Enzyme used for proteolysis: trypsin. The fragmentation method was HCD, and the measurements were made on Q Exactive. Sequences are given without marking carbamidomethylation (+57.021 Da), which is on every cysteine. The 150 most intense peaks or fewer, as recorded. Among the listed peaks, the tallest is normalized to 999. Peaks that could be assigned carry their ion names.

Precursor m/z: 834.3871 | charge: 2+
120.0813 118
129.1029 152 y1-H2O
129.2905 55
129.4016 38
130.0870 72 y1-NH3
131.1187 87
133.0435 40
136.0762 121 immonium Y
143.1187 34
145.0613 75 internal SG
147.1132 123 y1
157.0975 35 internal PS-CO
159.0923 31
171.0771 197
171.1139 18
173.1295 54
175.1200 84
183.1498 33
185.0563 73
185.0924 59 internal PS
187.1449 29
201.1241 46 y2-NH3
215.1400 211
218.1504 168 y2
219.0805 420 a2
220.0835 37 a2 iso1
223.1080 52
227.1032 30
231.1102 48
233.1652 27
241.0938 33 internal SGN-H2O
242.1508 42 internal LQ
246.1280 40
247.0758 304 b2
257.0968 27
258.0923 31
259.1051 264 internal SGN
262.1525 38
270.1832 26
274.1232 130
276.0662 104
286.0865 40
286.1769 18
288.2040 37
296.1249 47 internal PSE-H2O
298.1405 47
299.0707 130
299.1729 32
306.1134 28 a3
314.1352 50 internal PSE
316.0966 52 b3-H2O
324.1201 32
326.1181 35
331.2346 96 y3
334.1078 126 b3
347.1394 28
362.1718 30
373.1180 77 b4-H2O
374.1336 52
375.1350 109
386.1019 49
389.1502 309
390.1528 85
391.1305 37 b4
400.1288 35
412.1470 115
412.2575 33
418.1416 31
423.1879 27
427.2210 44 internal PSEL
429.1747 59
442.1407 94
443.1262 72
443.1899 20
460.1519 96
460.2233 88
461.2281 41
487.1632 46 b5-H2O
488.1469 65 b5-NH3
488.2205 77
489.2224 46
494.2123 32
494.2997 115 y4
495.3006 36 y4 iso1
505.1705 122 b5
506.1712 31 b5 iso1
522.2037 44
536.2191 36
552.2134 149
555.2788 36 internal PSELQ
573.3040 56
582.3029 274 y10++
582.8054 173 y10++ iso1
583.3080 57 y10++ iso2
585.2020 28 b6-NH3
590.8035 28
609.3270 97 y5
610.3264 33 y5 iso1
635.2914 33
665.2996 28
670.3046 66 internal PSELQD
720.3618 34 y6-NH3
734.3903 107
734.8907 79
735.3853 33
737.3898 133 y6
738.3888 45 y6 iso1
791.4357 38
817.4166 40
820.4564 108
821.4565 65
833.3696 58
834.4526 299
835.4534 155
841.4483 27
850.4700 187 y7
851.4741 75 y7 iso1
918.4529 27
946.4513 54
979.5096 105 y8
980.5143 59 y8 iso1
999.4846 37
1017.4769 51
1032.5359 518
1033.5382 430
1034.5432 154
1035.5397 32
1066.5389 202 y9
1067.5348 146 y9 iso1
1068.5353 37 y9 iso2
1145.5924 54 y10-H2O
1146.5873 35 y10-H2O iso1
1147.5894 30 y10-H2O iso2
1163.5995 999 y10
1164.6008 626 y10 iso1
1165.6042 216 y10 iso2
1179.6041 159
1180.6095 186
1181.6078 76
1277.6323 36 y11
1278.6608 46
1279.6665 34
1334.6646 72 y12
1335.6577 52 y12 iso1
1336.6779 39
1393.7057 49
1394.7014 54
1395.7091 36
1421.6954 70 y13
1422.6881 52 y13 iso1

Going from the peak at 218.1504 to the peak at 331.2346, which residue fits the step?
That is a gap of 113.0842, so it matches leucine or isoleucine (L/I) (residue mass 113.0841).

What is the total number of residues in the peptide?
The peptide is 15 residues long.

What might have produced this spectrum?
#1 DMSGNPSELQDYLAK (0.99)

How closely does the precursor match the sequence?
Calculated m/z: 834.3827; error: +5.3 ppm.

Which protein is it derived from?
Membrane palmitoylated protein 2 (NEMVEDRAFT_v1g116416, A7SFE0), residues 156 to 170.

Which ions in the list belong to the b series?
b2, b3, b4 and b5.

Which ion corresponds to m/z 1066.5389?
The peak at m/z 1066.5389 is assigned to y9, which represents the last 9 residues (SELQDYLAK), charge 1+.